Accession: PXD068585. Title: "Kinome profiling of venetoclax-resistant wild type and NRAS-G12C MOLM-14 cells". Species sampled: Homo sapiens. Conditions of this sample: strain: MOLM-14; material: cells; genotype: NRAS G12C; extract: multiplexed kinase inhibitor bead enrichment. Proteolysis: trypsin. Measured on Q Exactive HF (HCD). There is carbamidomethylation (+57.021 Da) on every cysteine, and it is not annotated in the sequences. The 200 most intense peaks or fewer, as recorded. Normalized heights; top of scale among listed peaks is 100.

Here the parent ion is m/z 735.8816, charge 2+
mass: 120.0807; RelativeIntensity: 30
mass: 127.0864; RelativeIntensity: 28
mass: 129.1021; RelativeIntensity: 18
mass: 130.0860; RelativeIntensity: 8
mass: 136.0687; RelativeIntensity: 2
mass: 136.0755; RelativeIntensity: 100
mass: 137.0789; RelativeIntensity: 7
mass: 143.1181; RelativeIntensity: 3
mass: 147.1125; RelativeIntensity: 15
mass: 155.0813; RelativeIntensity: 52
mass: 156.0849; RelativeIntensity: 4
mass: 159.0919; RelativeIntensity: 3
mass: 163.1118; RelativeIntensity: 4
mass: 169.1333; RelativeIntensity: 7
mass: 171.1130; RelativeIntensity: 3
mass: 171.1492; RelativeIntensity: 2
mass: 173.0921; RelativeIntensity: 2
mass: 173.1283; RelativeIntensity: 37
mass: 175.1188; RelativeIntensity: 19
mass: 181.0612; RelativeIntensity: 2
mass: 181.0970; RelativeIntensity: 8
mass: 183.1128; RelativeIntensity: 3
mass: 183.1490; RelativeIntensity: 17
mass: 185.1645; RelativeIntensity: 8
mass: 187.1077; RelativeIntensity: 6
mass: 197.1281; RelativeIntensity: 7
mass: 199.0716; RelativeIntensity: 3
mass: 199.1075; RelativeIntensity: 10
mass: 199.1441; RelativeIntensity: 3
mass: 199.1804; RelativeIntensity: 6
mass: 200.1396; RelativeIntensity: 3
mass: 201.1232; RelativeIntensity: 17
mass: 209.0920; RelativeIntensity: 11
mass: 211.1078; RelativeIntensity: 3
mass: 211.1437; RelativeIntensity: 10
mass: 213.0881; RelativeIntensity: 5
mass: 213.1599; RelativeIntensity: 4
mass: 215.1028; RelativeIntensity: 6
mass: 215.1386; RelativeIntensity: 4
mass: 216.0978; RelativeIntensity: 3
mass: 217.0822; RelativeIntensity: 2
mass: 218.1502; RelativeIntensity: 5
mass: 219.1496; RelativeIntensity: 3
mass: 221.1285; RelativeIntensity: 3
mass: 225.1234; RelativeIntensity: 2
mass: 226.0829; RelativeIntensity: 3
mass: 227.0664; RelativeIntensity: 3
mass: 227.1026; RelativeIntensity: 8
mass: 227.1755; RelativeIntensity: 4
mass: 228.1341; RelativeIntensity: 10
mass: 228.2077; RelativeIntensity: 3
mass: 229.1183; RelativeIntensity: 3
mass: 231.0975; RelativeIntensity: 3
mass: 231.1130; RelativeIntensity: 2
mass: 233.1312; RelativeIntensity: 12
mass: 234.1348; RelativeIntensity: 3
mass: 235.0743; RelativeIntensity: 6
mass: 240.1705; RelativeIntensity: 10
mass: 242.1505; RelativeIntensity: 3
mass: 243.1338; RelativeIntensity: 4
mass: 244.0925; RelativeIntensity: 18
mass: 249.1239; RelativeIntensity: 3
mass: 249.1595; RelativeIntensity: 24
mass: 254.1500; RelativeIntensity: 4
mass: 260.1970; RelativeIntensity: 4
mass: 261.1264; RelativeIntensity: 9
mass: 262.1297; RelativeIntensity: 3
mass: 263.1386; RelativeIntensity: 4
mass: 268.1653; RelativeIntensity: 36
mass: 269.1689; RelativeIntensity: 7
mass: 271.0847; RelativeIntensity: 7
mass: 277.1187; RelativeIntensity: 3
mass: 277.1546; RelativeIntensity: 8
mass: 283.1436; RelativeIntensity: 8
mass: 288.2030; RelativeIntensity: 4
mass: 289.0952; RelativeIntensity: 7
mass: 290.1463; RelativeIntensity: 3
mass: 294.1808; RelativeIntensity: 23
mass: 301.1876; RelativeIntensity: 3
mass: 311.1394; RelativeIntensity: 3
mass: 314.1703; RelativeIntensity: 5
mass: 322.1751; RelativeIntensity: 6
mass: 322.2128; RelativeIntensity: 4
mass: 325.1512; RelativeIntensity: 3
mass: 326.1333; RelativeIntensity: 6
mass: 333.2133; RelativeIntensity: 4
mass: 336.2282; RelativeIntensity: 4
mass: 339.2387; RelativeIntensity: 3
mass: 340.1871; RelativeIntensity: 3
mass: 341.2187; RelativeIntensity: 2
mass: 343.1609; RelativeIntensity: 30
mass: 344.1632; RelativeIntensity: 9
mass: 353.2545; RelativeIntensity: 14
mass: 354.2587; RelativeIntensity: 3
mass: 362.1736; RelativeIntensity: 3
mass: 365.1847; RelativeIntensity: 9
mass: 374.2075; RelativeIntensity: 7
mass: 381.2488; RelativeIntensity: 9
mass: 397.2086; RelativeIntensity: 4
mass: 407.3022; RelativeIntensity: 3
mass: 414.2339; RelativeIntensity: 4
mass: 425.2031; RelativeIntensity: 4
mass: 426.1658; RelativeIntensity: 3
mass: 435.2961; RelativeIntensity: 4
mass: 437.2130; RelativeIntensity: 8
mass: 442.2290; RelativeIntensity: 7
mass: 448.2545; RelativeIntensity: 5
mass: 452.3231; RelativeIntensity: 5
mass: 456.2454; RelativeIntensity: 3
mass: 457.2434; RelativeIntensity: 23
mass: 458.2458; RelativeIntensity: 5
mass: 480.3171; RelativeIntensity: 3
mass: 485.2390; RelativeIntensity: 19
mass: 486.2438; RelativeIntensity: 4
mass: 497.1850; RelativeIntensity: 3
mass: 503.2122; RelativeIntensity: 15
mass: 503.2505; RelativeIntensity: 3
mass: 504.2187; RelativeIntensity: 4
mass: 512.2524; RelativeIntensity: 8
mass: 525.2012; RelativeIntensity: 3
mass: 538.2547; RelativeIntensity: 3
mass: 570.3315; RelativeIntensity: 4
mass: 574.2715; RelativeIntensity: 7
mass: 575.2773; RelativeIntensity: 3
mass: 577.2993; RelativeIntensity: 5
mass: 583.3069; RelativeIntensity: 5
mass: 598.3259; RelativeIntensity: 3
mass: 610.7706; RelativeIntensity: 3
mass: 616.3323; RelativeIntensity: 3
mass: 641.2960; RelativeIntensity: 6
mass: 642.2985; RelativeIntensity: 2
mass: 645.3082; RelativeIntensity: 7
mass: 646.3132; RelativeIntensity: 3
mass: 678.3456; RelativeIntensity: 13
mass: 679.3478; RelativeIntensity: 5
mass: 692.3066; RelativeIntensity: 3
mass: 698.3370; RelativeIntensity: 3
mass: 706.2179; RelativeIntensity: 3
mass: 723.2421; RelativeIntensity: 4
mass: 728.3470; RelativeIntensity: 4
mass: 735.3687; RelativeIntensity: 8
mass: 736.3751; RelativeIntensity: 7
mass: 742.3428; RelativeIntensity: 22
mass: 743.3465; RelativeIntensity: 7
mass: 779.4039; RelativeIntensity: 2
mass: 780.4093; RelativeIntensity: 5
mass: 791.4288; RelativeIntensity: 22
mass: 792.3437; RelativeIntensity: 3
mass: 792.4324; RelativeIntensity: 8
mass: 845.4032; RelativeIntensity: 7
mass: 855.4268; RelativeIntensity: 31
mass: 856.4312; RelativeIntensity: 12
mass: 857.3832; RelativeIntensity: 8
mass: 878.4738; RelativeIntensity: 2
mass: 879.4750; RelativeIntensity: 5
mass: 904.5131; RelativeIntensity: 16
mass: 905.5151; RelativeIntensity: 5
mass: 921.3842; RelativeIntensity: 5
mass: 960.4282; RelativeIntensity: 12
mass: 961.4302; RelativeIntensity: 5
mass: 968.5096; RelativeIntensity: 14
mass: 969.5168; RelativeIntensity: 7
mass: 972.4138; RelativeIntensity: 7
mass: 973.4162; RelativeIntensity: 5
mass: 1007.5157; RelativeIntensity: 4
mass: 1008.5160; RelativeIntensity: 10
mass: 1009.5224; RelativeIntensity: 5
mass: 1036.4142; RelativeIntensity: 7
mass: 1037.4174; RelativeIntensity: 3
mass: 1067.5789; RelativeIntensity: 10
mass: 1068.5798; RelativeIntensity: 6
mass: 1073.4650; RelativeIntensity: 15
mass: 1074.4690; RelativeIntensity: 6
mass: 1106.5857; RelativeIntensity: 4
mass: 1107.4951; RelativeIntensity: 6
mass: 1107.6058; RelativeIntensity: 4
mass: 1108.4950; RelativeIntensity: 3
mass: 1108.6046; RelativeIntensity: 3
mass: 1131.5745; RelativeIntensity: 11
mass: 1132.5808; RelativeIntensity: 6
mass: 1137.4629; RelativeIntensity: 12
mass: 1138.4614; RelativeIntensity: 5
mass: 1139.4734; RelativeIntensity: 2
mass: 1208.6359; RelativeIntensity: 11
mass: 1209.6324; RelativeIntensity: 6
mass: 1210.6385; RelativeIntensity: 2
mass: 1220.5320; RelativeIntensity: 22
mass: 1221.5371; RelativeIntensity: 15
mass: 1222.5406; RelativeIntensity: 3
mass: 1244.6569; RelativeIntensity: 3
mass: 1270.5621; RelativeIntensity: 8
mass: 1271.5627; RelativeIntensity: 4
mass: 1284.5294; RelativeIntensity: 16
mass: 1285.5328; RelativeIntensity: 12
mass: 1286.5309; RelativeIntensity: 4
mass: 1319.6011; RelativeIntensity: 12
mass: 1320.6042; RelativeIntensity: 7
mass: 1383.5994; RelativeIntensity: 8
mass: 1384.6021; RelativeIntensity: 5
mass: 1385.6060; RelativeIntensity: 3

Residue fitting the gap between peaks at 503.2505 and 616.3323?
Measured gap 113.0818 versus residue mass 113.0841: a match to leucine or isoleucine (L/I).

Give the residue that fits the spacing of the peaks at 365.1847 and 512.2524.
Gap 147.0677: phenylalanine (F), residue mass 147.0684.

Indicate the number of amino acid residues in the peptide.
Length: 12 residues.

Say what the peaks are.
136.0755 Imm-Y
855.4268 y7
120.0807 Imm-F
742.3428 y6
791.4288 y7-CH4SO
485.2390 b4-H2O
129.1021 y1-H2O
201.1232 y2-NH3
904.5131 y8-CH4SO
147.1125 y1
968.5096 y8
678.3456 y6-CH4SO
856.4312 y7 isotope
1131.5745 y9
209.0920 b2-H2O
199.1075 a2
1067.5789 y9-CH4SO
365.1847 y3
512.2524 y4
130.0860 y1-NH3
227.1026 b2
792.4324 y7-CH4SO isotope
969.5168 y8 isotope
743.3465 y6 isotope
374.2075 int. PIY
137.0789 Imm-Y isotope
1132.5808 y9 isotope
641.2960 y5
1068.5798 y9-CH4SO isotope
322.1751 b3-H2O
448.2545 y4-CH4SO
218.1502 y2
905.5151 y8-CH4SO isotope
679.3478 y6-CH4SO isotope
577.2993 y5-CH4SO
486.2438 b4-H2O isotope
301.1876 y3-CH4SO
200.1396 y2-H2O
340.1871 b3
503.2505 b4
525.2012 int. TEFM[Oxidation]
1244.6569 y10
616.3323 b5
598.3259 b5-H2O
642.2985 y5 isotope

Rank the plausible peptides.
EPIYIITEFM[Oxidation]AK, 0.99
Likely interfering peptide: GPLLVQDVVFTDEM[Oxidation]AHFDR (3+), giving b2 155.0813, y1 175.1188, b3 268.1653, y2 290.1463, b4 381.2488, y3 437.2130, b5 480.3171, y4 574.2715, y5 645.3082, y6 792.3437, y7 921.3842, y8 1036.4142, y9 1137.4629, y10 1284.5294, y11 1383.5994